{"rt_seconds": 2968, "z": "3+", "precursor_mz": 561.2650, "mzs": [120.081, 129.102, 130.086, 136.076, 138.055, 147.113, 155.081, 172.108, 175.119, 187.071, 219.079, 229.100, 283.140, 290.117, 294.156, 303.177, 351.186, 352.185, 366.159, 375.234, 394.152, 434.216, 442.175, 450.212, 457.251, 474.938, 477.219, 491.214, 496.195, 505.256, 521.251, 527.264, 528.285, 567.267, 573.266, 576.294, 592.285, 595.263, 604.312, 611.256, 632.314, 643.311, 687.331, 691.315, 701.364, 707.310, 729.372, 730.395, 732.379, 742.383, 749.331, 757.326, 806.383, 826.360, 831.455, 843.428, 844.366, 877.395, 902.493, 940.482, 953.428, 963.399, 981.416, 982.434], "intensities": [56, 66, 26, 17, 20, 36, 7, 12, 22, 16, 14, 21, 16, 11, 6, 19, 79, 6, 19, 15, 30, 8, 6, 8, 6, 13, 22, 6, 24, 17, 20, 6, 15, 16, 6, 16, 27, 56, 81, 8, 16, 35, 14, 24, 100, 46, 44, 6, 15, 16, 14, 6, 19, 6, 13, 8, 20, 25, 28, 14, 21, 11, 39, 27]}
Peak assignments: 129.102 is y1-H2O, 130.086 is y1-NH3, 147.113 is y1, 229.100 is a2, 351.186 is y6^2, 442.175 is int PPSC(cam), 491.214 is b8^2, 604.312 is y5, 701.364 is y6, 826.360 is b7-H2O, 844.366 is b7, 953.428 is a8, 981.416 is b8
Peptide call: C(pyrocam)LGEKWSHPPSC(cam)IK
Match confidence: unlikely
Runners-up: none
Observed mass: 1680.773 Da

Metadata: Sample source (organism): Homo sapiens. Conditions of this sample: material: depleted plasma; treatment: adalimumab; clinical group: axial spondyloarthritis, responder. Peptides were produced with trypsin as the protease. Spectra were acquired on Q Exactive HF.